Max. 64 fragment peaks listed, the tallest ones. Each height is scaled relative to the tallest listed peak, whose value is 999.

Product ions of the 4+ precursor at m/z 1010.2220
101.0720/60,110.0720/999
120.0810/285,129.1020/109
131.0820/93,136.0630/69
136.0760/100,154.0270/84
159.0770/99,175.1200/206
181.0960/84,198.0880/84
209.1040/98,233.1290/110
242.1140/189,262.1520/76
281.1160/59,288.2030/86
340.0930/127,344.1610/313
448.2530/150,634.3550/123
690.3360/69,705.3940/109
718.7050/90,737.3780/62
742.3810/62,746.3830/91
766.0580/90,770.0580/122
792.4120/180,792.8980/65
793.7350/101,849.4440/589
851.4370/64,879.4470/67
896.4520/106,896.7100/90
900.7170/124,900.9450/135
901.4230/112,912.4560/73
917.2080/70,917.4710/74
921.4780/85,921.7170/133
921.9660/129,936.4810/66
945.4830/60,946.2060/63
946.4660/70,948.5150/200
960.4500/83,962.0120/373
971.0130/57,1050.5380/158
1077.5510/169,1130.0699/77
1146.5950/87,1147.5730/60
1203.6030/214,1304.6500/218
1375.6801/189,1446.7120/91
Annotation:
y_1 +R 175.12
y_2 +S 262.15
y_4 +SV 448.25
y_6 +SV 634.36
y_7 +A 705.39
y_9 +GS 849.44
y_10 +V 948.52
y_11 +E 1077.55
b_2 +SA 159.08
b_3 +T[+79.9663] 340.09
y_13-H3PO4 1203.60
y_14-H3PO4 1304.65
y_15-H3PO4 1375.68
y_16-H3PO4 1446.71
b_3-H3PO4 242.11
a_2 131.08
internal HA 209.10
imm. Q 101.07
imm. H 110.07
imm. Y 136.08
Candidates, best first:
1. SAT[+79.9663]PYGQNHAGSAIPRPVLETQHAATGS[+79.9663]EVGSASVSVSR at M+1 - 65%
2. S[+79.9663]ATPYGQNHAGSAIPRPVLETQHAATGS[+79.9663]EVGSASVSVSR at M+1 - 10%
Precursor neutral mass: 4036.859 Da (M+1 peak)

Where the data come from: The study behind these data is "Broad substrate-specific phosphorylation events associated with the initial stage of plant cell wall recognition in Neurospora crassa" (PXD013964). Derived from Neurospora crassa. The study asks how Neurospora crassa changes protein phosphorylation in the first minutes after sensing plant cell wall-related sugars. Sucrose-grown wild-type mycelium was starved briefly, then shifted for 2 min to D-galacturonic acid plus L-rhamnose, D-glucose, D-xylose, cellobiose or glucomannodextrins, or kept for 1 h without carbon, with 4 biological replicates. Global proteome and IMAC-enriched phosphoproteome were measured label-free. Sample conditions: strain: FGSC 2489; genotype: wild type; medium: Vogel's salts, pre-grown on 2% sucrose; treatment: D-galacturonic acid + L-rhamnose; dose: 1 mM each; time: 2 minute; extract: IMAC phosphopeptide enrichment. Digestion was done with trypsin. The instrument used was Q Exactive.